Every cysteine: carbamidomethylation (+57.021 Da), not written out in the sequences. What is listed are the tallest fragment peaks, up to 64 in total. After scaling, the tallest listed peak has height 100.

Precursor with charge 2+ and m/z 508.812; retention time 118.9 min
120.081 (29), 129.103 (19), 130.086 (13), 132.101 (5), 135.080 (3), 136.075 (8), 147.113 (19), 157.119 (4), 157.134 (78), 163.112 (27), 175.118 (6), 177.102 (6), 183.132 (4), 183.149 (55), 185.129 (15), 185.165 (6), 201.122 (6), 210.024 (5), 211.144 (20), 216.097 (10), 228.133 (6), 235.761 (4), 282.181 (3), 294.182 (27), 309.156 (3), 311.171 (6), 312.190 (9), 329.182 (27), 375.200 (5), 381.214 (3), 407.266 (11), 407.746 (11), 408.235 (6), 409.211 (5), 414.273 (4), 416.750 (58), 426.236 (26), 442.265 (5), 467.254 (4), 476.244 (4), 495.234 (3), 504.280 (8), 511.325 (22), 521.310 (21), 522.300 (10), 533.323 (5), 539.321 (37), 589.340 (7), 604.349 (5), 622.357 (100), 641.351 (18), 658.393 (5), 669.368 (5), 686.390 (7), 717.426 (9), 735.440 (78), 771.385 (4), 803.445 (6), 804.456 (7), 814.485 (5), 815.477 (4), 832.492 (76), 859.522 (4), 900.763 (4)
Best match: ALPLTNLFK, 0.99
Modified residues: none
Elemental formula: C49H81N11O12
Intensity explained: 79%
Bonds covered: 7 of 8
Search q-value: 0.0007
Taxon: Homo sapiens
Precursor neutral mass: 1015.609 Da
Ion assignments:
y(5)	622.357
y(6)	735.440
a(2)	157.134
y(7)	832.492
y(7)²⁺	416.750
internal-LP-CO	183.149
internal-PLTNL	539.321
imm F	120.081
y(2)	294.182
internal-LTN	329.182
internal-PLTN	426.236
y(4)	521.310
internal-LP	211.144
y(1)-H2O	129.103
y(1)	147.113
b(2)	185.129
y(1)-NH3	130.086
y(3)	407.266
y(7)-H2O²⁺	407.746
internal-TN	216.097
internal-PLT	312.190
y(6)-H2O	717.426
y(4)-NH3	504.280
internal-PLTNLF	686.390
y(7)-NH3²⁺	408.235
internal-LTN-H2O	311.171
internal-NL	228.133
internal-LTNL	442.265
y(5)-H2O	604.349
internal-NLF	375.200
y(7)-H2O	814.485
b(3)	282.181

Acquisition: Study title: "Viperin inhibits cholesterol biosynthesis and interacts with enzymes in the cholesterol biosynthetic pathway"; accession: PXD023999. The sample comes from Homo sapiens. Conditions of this sample: strain: HEK293T; material: cells; genotype: 3x-FLAG-viperin overexpression; treatment: anti-FLAG pull-down; extract: anti-FLAG immunoprecipitation. Enzyme: trypsin. Mass spectrometer Orbitrap Fusion, fragmentation HCD.